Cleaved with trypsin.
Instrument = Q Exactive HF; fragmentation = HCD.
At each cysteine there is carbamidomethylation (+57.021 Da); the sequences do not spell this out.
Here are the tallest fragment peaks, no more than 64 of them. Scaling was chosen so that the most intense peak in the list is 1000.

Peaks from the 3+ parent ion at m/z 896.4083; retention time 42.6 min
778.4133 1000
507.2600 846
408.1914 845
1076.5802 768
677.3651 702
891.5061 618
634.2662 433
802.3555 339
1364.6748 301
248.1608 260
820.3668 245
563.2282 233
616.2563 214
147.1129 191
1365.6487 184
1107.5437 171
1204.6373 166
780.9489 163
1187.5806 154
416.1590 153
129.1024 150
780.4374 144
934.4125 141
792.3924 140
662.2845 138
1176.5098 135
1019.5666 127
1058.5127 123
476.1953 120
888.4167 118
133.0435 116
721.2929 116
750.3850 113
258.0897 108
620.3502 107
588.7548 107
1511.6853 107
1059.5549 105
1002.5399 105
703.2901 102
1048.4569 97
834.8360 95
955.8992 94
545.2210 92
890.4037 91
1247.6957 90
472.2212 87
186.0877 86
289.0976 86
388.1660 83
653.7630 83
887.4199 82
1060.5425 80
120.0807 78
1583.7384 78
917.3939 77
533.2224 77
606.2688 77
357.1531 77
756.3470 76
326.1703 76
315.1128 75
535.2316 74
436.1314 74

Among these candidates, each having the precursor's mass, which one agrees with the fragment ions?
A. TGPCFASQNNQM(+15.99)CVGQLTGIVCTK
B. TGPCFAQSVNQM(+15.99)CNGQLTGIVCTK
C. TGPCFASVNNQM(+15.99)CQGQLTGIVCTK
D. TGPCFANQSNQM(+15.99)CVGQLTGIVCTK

Result: C, TGPCFASVNNQM(+15.99)CQGQLTGIVCTK.

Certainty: 0.99
Fragment annotation:
y7 778.4133
y4 507.2600
y3 408.1914
y10 1076.5802
y6 677.3651
y8 891.5061
b6 634.2662
b8-H2O 802.3555
y12 1364.6748
y2 248.1608
b8 820.3668
b5 563.2282
b6-H2O 616.2563
y1 147.1129
y11 1204.6373
b4 416.1590
y1-H2O 129.1024
b9 934.4125
b11 1176.5098
y9 1019.5666
PCFA internal 476.1953
imm(C(cam)) 133.0435
b7 721.2929
PC internal 258.0897
y5 620.3502
y10-NH3 1059.5549
y9-NH3 1002.5399
b7-H2O 703.2901
b10 1048.4569
b5-H2O 545.2210
parent-H2O³⁺ 890.4037
QG internal 186.0877
CQ internal 289.0976
a4 388.1660
imm(F) 120.0807
b9-NH3 917.3939
a6 606.2688
NNQ internal 357.1531
y13²⁺ 756.3470
GPC internal 315.1128
a5 535.2316
QM(+15.99)C internal 436.1314